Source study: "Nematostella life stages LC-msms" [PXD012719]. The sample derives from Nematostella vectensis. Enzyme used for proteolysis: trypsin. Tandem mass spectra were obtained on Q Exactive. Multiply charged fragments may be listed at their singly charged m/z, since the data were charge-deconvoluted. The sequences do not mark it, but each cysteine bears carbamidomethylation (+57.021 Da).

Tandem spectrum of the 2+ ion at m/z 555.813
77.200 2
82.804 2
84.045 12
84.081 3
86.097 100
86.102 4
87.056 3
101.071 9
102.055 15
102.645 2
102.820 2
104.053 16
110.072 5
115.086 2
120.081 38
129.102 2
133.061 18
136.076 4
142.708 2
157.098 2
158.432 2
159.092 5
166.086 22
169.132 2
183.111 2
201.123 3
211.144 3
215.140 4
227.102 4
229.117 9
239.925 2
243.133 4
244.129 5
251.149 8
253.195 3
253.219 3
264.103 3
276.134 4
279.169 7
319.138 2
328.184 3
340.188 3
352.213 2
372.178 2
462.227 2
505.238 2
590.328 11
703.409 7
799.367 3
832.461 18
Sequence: HLPEILELF
Confidence in the match: 95%
Backbone bonds with an ion: 5 of 8 | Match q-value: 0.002 | Protein: JmjC domain-containing protein (NEMVEDRAFT_v1g244906, A7SFI3) | Residues: 471-479 | Protein's organism: Nematostella vectensis | Precursor neutral mass: 1109.611 Da | Cleavage: one end was not made by the enzyme
Ion assignments: {"84.045": "E-18 immonium", "86.097": "L/I immonium", "102.055": "E immonium", "110.072": "H immonium", "120.081": "F immonium", "166.086": "y1", "211.144": "internal LP", "215.140": "internal EI-28", "227.102": "internal PE", "243.133": "internal EI", "251.149": "b2", "279.169": "y2", "340.188": "internal LPE", "352.213": "b6(2+)", "590.328": "b5", "703.409": "b6", "832.461": "b7"}